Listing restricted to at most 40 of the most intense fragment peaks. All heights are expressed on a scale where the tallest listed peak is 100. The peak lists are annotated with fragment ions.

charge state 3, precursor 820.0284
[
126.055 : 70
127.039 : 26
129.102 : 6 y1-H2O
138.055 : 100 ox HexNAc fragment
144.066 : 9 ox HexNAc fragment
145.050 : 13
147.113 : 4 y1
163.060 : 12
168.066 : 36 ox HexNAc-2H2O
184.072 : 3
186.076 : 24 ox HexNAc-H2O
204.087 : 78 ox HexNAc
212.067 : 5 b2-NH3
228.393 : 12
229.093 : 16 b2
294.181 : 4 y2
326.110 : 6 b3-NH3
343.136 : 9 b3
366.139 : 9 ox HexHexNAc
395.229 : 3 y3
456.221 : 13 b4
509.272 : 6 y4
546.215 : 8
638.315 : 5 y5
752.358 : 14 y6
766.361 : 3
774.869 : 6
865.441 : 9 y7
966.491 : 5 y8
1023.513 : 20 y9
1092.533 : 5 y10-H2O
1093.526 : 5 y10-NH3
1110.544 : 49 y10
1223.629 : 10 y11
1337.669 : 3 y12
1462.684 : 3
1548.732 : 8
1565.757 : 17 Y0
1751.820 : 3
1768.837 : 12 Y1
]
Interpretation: NNN(+892.32)ISGTLNENTFK
Reliability: 90%
PTMs: an N-glycan of composition HexNAc2Hex3 on N3
Formula: C99H160N22O50
Monoisotopic mass: 2457.0654 Da
Matched intensity: 74%
Cleavages seen: 12 of 13
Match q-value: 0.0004

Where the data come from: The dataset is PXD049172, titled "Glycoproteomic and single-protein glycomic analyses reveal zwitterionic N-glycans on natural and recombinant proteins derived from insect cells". The study covers Spodoptera frugiperda and Trichoplusia ni. The sample: strain: Sf9; material: whole cell lysate; medium: IPL-41 medium without additives; time: 4 days; extract: tryptic glycopeptides, IP-HILIC enriched; fraction: IP-HILIC fraction 37. enzyme=trypsin. The spectra were recorded on Orbitrap Exploris 480.